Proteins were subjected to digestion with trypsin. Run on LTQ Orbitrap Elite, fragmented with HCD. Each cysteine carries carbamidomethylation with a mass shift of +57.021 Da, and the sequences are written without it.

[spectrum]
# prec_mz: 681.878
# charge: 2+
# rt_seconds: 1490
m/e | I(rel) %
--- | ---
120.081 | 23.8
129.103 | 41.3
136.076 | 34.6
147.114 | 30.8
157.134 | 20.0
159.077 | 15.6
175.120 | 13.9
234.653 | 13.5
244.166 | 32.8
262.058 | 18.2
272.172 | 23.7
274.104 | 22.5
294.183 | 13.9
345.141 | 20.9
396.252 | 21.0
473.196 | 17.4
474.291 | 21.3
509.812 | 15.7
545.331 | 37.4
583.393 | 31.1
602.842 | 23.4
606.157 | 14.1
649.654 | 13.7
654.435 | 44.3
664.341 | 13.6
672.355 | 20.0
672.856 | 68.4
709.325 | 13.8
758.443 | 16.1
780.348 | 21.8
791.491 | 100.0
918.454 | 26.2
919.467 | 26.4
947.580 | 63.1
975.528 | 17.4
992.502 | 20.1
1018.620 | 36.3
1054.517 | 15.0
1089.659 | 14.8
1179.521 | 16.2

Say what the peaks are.
y1 175.120 | y2 272.172 | y5 583.393 | y6 654.435 | y7 791.491 | y7(2+) 396.252 | y9 947.580 | y9(2+) 474.291 | y10 1018.620 | y10(2+) 509.812 | y11 1089.659 | y11(2+) 545.331 | y12(2+) 602.842 | b2 159.077 | b3 274.104 | b4 345.141 | b6 473.196 | b8 709.325 | b11 992.502

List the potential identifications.
- SADAAGVHAVIVPR, very strong

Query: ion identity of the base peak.
What appears at m/z 791.491 is y7, namely the last 7 residues (HAVIVPR), charge 1+.